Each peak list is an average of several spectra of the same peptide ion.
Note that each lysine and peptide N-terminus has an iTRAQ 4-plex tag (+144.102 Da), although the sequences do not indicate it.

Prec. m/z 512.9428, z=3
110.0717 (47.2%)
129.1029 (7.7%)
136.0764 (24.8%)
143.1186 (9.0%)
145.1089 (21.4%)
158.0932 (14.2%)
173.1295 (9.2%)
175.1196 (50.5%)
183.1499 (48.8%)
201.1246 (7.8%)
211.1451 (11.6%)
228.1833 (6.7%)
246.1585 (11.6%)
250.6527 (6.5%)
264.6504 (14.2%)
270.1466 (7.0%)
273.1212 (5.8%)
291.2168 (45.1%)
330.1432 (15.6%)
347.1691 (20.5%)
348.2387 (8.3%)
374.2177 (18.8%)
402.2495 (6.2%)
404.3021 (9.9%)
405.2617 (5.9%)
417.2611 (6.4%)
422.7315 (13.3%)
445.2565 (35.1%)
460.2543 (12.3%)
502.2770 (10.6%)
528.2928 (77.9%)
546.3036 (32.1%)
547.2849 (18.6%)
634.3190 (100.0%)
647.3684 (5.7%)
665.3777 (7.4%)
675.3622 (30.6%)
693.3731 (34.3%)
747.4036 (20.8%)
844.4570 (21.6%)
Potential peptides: {"TQATFPISSLGDR": "99%"}
Modifications: only the fixed ones | Monoisotopic mass: 1535.8066 Da | Bond coverage: 11 of 12
Peak assignments: 175.12 [y1] | 347.17 [y3] | 460.25 [y4] | 547.28 [y5] | 634.32 [y6] | 747.40 [y7] | 844.46 [y8] | 422.73 [y8(2+)] | 246.16 [b1] | 374.22 [b2] | 445.26 [b3] | 546.30 [b4] | 693.37 [b5] | 158.09 [y1-17] | 273.12 [y2-17] | 330.14 [y3-17] | 528.29 [b4-18] | 675.36 [b5-18] | 417.26 [a3] | 665.38 [a5] | 173.13 [int. IS-28] | 183.15 [int. PI-28] | 201.12 [int. IS] | 211.15 [int. PI] | 145.11 [cleaved tag]

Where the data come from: The sample comes from Plasmodium falciparum. The spectra were recorded with HCD fragmentation.